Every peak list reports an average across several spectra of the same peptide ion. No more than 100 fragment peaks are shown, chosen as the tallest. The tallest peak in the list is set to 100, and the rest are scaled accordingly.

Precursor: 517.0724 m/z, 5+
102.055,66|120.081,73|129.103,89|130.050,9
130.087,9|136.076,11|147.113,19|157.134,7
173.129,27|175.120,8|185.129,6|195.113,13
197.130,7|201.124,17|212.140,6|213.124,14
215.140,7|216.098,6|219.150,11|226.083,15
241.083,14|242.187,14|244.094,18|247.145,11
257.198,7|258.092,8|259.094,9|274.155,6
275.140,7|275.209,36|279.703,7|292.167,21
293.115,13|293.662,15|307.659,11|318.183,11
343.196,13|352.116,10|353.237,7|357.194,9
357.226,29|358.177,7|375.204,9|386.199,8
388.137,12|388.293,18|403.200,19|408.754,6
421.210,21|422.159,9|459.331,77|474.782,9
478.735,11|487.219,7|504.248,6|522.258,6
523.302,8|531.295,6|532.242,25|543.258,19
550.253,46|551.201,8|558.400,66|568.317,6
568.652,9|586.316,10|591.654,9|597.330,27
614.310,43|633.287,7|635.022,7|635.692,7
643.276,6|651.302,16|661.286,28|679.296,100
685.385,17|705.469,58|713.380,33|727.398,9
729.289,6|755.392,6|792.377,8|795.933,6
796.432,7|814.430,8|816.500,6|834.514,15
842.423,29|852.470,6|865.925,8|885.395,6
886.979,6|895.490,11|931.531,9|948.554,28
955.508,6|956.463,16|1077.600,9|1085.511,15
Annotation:
ion	m/z
imm E	102.055
imm F	120.081
y1-H2O	129.103
y1-NH3	130.087
imm Y	136.076
y1	147.113
internal AL-CO	157.134
internal LS-CO	173.129
internal AL	185.129
internal LS	201.124
internal EN-CO	216.098
internal FV-CO	219.150
internal EN-H2O	226.083
internal EE-H2O	241.083
internal LK	242.187
internal EN	244.094
internal FV	247.145
y2-H2O	257.198
internal PC[Carbamidomethyl]	258.092
internal EE	259.094
b2-H2O	274.155
b2-NH3	275.140
y2	275.209
y5²⁺	279.703
b2	292.167
internal YE	293.115
internal FVA	318.183
y6²⁺	353.237
internal SLR	357.226
internal EEE	388.137
y3	388.293
b3-H2O	403.200
y7-H2O²⁺	408.754
b3	421.210
internal YEE	422.159
y4	459.331
y8²⁺	474.782
a4	522.258
b4-H2O	532.242
b4	550.253
internal YEEE	551.201
y5	558.400
y14³⁺	568.317
y14³⁺+i	568.652
y15³⁺	597.330
y16³⁺	635.022
a5	651.302
b5-H2O	661.286
b5	679.296
y6	705.469
internal PC[Carbamidomethyl]VENE	729.289
b6	792.377
y7-H2O	816.500
y7	834.514
y15-NH3²⁺	886.979
y15²⁺	895.490
y8-NH3	931.531
y8	948.554
y9	1077.600
Candidates, best first:
- KYEEELSLRPC[Carbamidomethyl]VENEFVALKK | almost certain
Monoisotopic mass: 2580.3258 Da | Explained intensity: 73% | Backbone bonds with an ion: 15 of 20 | Protein's organism: Homo sapiens

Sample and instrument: Organism(s): Homo sapiens. The technique used to fragment the peptides was HCD.